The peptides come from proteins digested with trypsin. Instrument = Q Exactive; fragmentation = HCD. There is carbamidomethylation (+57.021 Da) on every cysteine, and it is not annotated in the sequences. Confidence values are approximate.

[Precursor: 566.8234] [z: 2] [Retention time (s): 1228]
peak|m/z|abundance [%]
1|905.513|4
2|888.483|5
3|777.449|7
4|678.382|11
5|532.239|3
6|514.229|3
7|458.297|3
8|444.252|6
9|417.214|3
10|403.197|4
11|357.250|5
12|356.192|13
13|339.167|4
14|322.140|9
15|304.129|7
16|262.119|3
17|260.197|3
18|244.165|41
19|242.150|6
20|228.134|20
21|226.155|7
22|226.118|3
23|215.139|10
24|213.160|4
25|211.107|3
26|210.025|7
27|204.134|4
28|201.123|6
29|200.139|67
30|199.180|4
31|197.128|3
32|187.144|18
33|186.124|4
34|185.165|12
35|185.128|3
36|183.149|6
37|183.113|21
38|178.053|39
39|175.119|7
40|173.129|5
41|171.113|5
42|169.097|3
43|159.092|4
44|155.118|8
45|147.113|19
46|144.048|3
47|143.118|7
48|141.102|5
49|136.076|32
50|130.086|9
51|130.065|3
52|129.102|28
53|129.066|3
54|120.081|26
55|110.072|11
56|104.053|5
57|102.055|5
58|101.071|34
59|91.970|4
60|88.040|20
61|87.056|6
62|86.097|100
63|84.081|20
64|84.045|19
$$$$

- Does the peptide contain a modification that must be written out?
  No, none to report.

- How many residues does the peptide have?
  10 amino acid residues.

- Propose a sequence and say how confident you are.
  NLQVGYTLPK - near certain, 99%

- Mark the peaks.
  84.05 immonium Q-NH3 | 84.08 immonium K-NH3 | 86.10 immonium L/I | 87.06 a1 | 101.07 immonium Q | 129.10 y1-H2O | 130.09 y1-NH3 | 136.08 immonium Y | 147.11 y1 | 187.14 int. TL-CO | 197.13 int. TL-H2O | 200.14 a2 | 211.11 b2-NH3 | 215.14 int. TL | 226.16 y2-H2O | 228.13 b2 | 242.15 int. LQ | 244.17 y2 | 304.13 int. GYT-H2O | 322.14 int. GYT | 339.17 b3-NH3 | 356.19 b3 | 357.25 y3 | 444.25 y8-H2O²⁺ | 458.30 y4 | 678.38 y6 | 777.45 y7 | 888.48 y8-NH3 | 905.51 y8